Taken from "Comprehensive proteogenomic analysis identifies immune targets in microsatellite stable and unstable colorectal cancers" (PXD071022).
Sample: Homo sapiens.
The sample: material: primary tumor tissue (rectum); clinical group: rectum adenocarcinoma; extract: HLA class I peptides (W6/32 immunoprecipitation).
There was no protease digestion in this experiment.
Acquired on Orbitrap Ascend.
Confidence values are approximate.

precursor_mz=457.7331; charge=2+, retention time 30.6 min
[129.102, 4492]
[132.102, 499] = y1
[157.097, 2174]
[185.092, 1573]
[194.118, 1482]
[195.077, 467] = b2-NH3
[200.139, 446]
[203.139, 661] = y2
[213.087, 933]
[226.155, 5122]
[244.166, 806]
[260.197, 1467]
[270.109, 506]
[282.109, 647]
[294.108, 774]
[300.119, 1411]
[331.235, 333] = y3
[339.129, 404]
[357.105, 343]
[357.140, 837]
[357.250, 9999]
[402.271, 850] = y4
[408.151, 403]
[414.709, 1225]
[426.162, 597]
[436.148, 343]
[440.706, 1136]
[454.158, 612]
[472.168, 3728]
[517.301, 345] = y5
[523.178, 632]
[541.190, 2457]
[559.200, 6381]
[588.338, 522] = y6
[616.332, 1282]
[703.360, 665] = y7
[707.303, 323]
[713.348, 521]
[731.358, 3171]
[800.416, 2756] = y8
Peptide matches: {"NPDADAKAL": 0.90}
Theoretical neutral mass: 913.4505 Da | Error: +1.2 ppm | Explained intensity: 11% | Backbone bonds with an ion: 8 of 8 | Source protein: Annexin A6 (ANXA6, P08133) | Residues: 364-372 | Protein's organism: Homo sapiens | Stretches of unproven order: none
Likely also present: SPDGSDPKL/2 at m/z 458.22, with 185.09: b2 | 260.20: y2 | 300.12: b3 | 357.14: b4 | 357.25: y3 | 559.20: b6 | 616.33: y6 | 731.36: y7